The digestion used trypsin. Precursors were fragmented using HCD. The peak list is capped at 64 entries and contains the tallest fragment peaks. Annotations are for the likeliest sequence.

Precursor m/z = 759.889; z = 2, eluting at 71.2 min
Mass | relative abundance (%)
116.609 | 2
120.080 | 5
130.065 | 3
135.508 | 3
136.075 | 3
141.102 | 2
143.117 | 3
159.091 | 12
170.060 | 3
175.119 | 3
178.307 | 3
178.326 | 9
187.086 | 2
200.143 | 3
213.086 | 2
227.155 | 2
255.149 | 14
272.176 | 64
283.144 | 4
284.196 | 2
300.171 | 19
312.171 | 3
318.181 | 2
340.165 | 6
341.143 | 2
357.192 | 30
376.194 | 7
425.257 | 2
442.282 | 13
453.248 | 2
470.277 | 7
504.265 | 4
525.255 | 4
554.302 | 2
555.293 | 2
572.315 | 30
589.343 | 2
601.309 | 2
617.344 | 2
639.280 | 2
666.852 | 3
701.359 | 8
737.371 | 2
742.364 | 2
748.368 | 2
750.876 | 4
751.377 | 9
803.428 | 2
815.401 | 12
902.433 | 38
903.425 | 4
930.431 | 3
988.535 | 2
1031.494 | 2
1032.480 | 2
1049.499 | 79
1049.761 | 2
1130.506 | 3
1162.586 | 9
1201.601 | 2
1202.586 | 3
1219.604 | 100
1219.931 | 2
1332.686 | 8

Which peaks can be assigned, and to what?
175.119 is y1 +R, 376.194 is y3 +SN, 572.315 is y5 +PV, 701.359 is y6 +E, 815.401 is y7 +N, 902.433 is y8 +S, 1049.499 is y9 +F, 525.255 is y9(2+), 1162.586 is y10 +I, 1219.604 is y11 +G, 1332.686 is y12 +I, 666.852 is y12(2+), 300.171 is b2 +WI, 357.192 is b3 +G, 470.277 is b4 +I, 617.344 is b5 +F, 554.302 is y5-18, 555.293 is y5-17, 1031.494 is y9-18, 1032.480 is y9-17, 1201.601 is y11-18, 1202.586 is y11-17, 930.431 is b8-17, 272.176 is a2, 442.282 is a4, 751.377 is prec-17(2+), 284.196 is int. IGI, 318.181 is int. GIF, 341.143 is int. NEP, 120.080 is immonium F, 159.091 is immonium W

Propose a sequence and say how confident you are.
{"WIGIFSNEPVSNR": "99%"}

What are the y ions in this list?
y1, y3, y5, y6, y7, y8, y9, y10, y11 and y12.